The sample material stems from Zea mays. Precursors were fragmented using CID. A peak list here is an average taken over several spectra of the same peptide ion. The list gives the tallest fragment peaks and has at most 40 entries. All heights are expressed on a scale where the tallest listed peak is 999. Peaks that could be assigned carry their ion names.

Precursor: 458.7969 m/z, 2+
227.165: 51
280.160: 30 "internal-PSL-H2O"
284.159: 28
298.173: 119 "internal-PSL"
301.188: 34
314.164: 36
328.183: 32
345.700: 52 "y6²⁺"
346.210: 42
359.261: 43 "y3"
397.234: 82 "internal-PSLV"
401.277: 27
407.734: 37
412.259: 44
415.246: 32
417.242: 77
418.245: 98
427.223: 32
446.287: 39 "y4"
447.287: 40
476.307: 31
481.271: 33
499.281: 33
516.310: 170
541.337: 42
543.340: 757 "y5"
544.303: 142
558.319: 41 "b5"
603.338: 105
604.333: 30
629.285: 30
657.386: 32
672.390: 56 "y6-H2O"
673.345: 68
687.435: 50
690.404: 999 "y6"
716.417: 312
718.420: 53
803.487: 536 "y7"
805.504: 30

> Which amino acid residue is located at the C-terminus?
Lysine, K.

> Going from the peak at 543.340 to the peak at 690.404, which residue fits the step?
The step is 147.064; phenylalanine (F) has residue mass 147.068 and matches it.

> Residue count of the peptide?
8 residues long.

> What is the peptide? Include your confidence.
ILFPSLVK, probability 0.99

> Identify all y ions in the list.
y3, y4, y5, y6 and y7.

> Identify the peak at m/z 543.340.
Assignment for m/z 543.340: y5, i.e. the last 5 residues (PSLVK), charge 1+.

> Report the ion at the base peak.
m/z 690.404 represents y6, namely the last 6 residues (FPSLVK), charge 1+.

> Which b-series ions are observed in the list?
b5.